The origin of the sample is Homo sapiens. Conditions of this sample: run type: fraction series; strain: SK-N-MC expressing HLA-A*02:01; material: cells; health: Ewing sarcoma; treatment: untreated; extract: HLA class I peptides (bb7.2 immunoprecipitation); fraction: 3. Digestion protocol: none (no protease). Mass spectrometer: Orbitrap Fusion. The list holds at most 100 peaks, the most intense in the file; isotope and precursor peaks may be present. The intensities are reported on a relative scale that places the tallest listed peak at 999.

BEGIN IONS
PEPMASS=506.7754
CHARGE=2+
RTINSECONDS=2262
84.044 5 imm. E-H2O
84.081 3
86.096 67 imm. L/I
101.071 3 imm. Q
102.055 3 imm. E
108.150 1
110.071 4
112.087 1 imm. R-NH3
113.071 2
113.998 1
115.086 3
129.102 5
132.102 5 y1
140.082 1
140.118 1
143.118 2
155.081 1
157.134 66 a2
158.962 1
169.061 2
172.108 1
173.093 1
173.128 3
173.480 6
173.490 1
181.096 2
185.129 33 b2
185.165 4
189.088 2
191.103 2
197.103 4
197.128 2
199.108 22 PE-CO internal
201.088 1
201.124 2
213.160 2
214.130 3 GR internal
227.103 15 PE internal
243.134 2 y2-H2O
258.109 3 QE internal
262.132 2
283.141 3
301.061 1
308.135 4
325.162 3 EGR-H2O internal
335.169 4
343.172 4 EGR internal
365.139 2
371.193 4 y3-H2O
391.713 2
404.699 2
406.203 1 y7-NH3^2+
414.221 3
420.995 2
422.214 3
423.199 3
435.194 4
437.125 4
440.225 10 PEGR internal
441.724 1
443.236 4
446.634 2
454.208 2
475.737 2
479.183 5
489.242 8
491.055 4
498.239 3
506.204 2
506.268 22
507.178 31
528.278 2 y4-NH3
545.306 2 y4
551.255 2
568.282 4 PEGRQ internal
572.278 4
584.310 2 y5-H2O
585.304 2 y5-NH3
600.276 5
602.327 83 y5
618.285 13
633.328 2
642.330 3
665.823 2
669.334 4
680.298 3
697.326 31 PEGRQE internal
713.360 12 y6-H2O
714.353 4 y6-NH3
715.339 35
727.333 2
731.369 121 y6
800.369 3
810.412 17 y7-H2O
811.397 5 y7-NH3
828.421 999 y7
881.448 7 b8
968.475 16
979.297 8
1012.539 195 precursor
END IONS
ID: ALPEGRQEL
Reliability: 90%
Modifications: none
Elemental formula: C43H73N13O15
Monoisotopic mass: 1011.5349 Da
Error: +1.3 ppm
Backbone bonds with an ion: 5 of 8
From protein: Zinc finger protein 507 (ZNF507, Q8TCN5)
Position in protein: 566-574
Residues whose order the peaks leave open: A1-L2, R6-E8